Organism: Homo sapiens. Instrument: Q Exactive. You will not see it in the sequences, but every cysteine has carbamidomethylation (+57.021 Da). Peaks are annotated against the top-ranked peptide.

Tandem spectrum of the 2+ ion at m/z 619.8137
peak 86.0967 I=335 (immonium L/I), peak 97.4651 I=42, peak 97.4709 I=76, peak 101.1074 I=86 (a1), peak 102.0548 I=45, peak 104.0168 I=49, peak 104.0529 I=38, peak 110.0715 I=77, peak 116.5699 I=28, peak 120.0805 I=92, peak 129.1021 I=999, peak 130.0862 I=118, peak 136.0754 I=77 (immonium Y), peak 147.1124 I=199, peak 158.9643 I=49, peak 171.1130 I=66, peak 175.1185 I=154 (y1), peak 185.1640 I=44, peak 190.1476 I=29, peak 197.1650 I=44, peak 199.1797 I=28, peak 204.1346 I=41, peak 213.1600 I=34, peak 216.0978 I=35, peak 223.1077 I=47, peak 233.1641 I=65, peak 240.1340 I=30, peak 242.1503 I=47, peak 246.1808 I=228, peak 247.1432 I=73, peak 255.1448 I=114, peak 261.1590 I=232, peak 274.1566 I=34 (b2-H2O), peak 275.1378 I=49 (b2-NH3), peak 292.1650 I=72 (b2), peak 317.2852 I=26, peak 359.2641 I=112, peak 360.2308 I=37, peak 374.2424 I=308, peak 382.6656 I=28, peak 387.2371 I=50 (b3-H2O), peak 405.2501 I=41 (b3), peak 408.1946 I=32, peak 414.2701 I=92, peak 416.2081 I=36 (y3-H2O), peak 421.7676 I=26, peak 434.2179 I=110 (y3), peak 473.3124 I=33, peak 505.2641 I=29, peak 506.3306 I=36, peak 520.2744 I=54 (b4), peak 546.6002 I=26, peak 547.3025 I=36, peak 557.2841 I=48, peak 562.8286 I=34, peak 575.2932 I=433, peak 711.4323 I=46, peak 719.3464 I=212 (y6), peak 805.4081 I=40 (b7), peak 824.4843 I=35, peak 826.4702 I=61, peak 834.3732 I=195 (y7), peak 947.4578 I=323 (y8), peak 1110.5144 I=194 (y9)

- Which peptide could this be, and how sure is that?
  KYLDGLDVCR
Match probability: 0.99

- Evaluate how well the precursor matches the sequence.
  The computed m/z is 619.8135; the error is therefore +0.3 ppm.

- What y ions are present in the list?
  y1, y3, y6, y7, y8 and y9.

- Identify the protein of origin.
  Vitamin K-dependent gamma-carboxylase (GGCX, P38435), residues 91 to 100.

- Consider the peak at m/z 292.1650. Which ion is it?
  m/z: 292.1650 | Ion: b2 | Description: the first 2 residues (KY), charge 1+